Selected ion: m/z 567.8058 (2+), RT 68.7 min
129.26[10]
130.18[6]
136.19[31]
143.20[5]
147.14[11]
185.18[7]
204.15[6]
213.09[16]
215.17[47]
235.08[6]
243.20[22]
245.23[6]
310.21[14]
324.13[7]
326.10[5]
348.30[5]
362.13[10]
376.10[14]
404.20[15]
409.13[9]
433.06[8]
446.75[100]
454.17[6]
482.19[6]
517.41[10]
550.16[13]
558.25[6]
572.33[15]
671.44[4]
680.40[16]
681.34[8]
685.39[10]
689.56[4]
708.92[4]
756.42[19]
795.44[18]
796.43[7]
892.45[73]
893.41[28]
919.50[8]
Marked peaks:
mz,ion
147.14,y1 +K
204.15,y2 +G
404.20,y4 +SL
517.41,y5 +I
680.40,y6 +Y
795.44,y7 +D
892.45,y8 +P
446.75,y8++
243.20,b2 +LE
215.17,a2
136.19,Imm-Y
681.34,y6 iso1
796.43,y7 iso1
893.41,y8 iso1
Best hit: LEPDYISLGK (0.99)
Modified residues: none
Calculated mass: 1133.5968 Da
Mass error: +0.2 ppm
Share of listed intensity explained: 64%
Protein match: Protein disulfide-isomerase A4 (pdia4, Q1ECX9)
Position in protein: 558-567
Protein's organism: Danio rerio

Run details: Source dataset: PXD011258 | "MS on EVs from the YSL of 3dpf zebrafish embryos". The sample was sourced from Danio rerio. Sample details: material: extracellular vesicles. Protease used: trypsin. MS/MS on LTQ Orbitrap, fragmentation by HCD. The fragment scans are low resolution (about ±0.5 m/z).